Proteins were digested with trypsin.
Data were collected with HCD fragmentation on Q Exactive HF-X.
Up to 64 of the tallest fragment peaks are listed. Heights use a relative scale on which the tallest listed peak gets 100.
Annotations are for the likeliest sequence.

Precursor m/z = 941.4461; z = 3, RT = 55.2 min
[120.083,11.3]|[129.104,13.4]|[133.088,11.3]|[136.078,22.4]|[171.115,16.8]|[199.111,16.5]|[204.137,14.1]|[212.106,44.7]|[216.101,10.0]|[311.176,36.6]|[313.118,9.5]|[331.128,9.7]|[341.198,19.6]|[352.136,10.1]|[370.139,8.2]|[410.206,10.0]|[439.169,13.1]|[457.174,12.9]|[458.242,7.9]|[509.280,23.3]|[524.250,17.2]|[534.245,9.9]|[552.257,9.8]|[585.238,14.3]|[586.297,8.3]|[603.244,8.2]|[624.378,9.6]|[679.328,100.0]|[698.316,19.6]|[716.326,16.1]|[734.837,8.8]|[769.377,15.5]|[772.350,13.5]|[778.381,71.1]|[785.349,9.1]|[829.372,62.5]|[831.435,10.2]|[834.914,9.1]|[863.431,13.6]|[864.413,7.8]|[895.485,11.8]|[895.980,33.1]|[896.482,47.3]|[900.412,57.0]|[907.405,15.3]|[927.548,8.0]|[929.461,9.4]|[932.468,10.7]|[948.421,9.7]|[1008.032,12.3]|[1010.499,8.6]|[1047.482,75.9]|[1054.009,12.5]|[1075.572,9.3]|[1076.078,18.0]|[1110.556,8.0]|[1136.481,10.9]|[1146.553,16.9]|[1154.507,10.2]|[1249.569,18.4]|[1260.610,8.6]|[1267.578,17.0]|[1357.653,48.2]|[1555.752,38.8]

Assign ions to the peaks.
mz,ion
204.137,y2 +GK
341.198,y3 +H
772.350,y7
829.372,y8 +G
900.412,y9 +A
1047.482,y10 +F
1146.553,y11 +V
1357.653,y13 +PN
679.328,y13 2+
1555.752,y15 +PT
778.381,y15 2+
863.431,y17 2+ +GL
1054.009,y20 2+ +SYM
1110.556,y21 2+ +L
216.101,b3 +GGT
331.128,b4 +D
603.244,b7 +GSQ
716.326,b8 +L
1267.578,b13
129.104,y1-H2O
769.377,y15-H2O 2+
313.118,b4-H2O
370.139,b5-H2O
457.174,b6-H2O
585.238,b7-H2O
698.316,b8-H2O
785.349,b9-H2O
948.421,b10-H2O
1136.481,b12-H2O
1249.569,b13-H2O
171.115,int GL
199.111,int PT
212.106,int PN
311.176,int PNV
352.136,int YMG
410.206,int PTPN
439.169,int SYMG
509.280,int PTPNV
120.083,immonium F
136.078,immonium Y

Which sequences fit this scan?
GGTDGSQLSYMGLPTPNVFAGGENMHGK (high)